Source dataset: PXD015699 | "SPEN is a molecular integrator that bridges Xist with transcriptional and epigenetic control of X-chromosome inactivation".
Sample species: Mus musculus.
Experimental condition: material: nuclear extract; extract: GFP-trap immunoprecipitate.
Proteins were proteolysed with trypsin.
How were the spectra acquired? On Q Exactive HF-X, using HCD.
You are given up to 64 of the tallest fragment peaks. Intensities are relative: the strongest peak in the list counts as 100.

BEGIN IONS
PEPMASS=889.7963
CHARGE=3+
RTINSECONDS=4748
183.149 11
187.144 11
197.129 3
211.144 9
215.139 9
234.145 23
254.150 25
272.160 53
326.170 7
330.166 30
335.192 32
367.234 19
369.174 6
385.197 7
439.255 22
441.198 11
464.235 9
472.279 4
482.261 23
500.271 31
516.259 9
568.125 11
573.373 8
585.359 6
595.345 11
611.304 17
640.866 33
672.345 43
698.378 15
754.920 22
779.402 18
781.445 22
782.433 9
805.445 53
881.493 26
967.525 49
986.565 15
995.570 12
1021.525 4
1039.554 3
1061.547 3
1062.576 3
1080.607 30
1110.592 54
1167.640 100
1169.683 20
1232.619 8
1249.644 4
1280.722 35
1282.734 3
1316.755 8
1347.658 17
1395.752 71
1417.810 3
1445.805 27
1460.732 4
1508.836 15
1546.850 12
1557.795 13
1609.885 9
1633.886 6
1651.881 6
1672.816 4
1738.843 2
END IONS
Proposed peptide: RFPDGVPLLDPIDDMGIQDQGLKK (confidence 90%)
Elemental formula: C118H191N31O37S | Mass error: -2.5 ppm | Bonds covered: 10 of 23 | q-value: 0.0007 | Order taken from the database: R1-D4, G5-V6, P7-L9, D14-M15, I17-D19, Q20-K24
Annotation: b4 at 516.26 | y5 at 573.37 | b6 at 672.35 | y14²⁺ at 779.40 | y9 at 986.57 | b9 at 995.57 | y19-NH3²⁺ at 1039.55 | b10 at 1110.59 | y11 at 1232.62 | y12 at 1347.66 | y13 at 1460.73 | y14 at 1557.80 | y15 at 1672.82 | b16 at 1738.84